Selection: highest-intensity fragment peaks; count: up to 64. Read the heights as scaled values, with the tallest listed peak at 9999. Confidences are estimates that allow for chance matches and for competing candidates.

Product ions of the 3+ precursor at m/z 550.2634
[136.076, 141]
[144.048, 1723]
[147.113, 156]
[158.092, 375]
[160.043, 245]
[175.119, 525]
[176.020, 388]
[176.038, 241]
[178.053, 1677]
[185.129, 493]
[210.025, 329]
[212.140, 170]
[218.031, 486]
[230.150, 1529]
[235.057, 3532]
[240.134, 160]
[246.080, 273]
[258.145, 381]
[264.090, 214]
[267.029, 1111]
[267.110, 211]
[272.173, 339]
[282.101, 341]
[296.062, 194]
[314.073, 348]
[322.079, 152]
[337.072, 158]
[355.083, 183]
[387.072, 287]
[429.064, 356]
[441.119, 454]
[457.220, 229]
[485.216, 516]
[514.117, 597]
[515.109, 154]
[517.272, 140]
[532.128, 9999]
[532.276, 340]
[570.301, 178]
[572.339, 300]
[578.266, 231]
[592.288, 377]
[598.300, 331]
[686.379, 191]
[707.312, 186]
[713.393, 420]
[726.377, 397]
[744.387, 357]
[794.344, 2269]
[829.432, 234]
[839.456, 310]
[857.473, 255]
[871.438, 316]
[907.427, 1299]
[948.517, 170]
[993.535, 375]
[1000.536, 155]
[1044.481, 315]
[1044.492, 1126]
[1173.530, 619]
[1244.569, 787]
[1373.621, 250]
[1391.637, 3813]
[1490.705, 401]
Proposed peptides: {"(+57.02)-TVFAEHISDEC(+57.02)KR": "85%"}
Theoretical neutral mass: 1647.7675 Da; Precursor error: +0.5 ppm; Share of listed intensity explained: 33%; Protein match: Large ribosomal subunit protein uL3 (Rpl3, P27659); Protein's organism: Mus musculus; Residues the ladder does not order: E10-K12
Explained peaks: 175.119 y1; 592.288 y4; 707.312 y5; 794.344 y6; 907.427 y7; 1044.492 y8; 1173.530 y9; 1244.569 y10; 1391.637 y11; 1490.705 y12; 258.145 b2; 158.092 y1-NH3; 578.266 y9-H2O^2+; 1373.621 y11-H2O; 240.134 b2-H2O; 230.150 a2; 485.216 int(FAEH)

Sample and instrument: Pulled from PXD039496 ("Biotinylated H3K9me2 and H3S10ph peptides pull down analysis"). organism=Mus musculus. Conditions of this sample: strain: EGFP-SSC cell line; material: spermatogonial stem cell lysate; treatment: H3S10ph peptide bait; time: 48 h differentiation co-culture; extract: biotin-streptavidin peptide pull-down, on-bead digest. The sample was digested using trypsin. Acquisition was done on Orbitrap Fusion Lumos. Multiply charged fragments may be listed at their singly charged m/z, since the data were charge-deconvoluted.